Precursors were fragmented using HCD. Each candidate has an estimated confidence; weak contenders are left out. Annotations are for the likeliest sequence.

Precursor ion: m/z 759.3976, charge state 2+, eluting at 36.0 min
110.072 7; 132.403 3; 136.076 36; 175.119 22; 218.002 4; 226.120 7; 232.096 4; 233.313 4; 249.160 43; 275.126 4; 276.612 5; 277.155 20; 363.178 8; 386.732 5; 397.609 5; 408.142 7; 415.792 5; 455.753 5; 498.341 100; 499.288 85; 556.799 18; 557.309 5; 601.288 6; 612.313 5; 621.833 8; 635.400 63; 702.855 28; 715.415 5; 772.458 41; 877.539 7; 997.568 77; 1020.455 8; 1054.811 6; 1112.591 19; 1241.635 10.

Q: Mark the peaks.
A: 175.12: y1 +R, 498.34: y4 +PLL, 635.40: y5 +H, 772.46: y6 +H, 386.73: y6²⁺, 997.57: y8 +PQ, 499.29: y8²⁺, 1112.59: y9 +D, 556.80: y9²⁺, 1241.64: y10 +E, 702.86: y11²⁺ +Y, 277.16: b2 +IY, 1020.46: b8, 612.31: y10-H2O²⁺, 249.16: a2, 226.12: internal PQ, 275.13: internal HH, 363.18: internal PQH, 408.14: internal YED, 110.07: H immonium, 136.08: Y immonium

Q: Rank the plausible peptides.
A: IYEDPQHHPLLR
Estimated confidence: 0.99
Next best: -

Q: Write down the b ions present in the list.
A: b2 and b8.

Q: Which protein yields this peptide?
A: DDB1- and CUL4-associated factor 7 (DCAF7, P61962), residues 215 to 226.

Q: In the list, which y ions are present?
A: y1, y4, y5, y6, y8, y9, y10 and y11.